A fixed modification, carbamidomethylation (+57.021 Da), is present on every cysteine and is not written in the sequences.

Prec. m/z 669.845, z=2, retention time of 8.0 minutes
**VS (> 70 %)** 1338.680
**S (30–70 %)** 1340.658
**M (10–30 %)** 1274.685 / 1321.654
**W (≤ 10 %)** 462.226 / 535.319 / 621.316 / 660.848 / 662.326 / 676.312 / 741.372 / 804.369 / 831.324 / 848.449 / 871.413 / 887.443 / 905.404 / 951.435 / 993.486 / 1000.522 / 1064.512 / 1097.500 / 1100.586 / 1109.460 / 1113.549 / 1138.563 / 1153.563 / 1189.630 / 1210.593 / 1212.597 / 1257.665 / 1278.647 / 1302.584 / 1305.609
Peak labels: y(4) at 535.319 | y(9) at 1153.563 | y(10) +G at 1210.593 | b(6) at 676.312 | b(7) +Q at 804.369 | b(8) +F at 951.435 | b(9) +L at 1064.512 | b(8)-CH4SO at 887.443 | b(9)-CH4SO at 1000.522 | prec-H2O++ at 660.848 | prec at 1338.680
Putative peptide: KGNTM(ox)QQFLQK
ID confidence: 90%
Mods: oxidation on M5; Chemical formula: C57H95N17O18S; Bonds covered: 6 of 10; Measured neutral mass: 1337.675 Da

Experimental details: The origin of the sample is Mus musculus. Brain tissue sonicated in urea/SDS lysis buffer, lipid and nucleic acid removal, pre-clearing, enrichment of azide-labelled proteins on DBCO agarose beads, digestion, desalting; nanoElute C18 25 cm, 32 min gradient, timsTOF Pro DDA-PASEF. Conditions of this sample: extract: BONCAT-labelled protein enrichment (DBCO beads). For digestion, trypsin was used. Instrument for these spectra: timsTOF Pro.